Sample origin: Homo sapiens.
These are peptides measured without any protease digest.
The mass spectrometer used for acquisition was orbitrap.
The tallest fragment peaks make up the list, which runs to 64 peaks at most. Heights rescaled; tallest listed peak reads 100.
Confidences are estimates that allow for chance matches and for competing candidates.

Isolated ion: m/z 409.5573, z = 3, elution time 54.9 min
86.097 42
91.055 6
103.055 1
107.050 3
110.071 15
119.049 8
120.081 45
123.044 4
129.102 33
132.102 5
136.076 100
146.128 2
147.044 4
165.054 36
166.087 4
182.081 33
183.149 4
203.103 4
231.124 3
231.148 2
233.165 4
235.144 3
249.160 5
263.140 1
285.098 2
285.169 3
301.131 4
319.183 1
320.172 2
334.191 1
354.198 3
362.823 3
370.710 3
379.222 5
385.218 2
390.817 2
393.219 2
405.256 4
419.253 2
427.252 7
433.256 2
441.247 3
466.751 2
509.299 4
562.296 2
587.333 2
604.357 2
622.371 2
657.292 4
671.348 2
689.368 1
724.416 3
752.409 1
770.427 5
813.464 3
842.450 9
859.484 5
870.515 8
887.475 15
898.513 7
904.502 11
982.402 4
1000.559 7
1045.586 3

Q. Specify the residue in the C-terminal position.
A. Tyrosine [Y].

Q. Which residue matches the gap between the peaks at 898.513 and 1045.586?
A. Peak-to-peak difference 147.073; matches phenylalanine (F), residue mass 147.068.

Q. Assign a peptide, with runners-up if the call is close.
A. KVEKHYLFY - 0.98

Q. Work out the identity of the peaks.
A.
  86.097 imm L/I
  110.071 imm H
  120.081 imm F
  136.076 imm Y
  182.081 y1
  301.131 internal HY
  393.219 b6²⁺
  441.247 b7-NH3²⁺
  604.357 b5-H2O
  622.371 b5
  870.515 a7
  898.513 b7
  1045.586 b8

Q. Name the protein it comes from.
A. Vacuolar protein sorting-associated protein 26A (VPS26A, O75436), residues 35 to 43.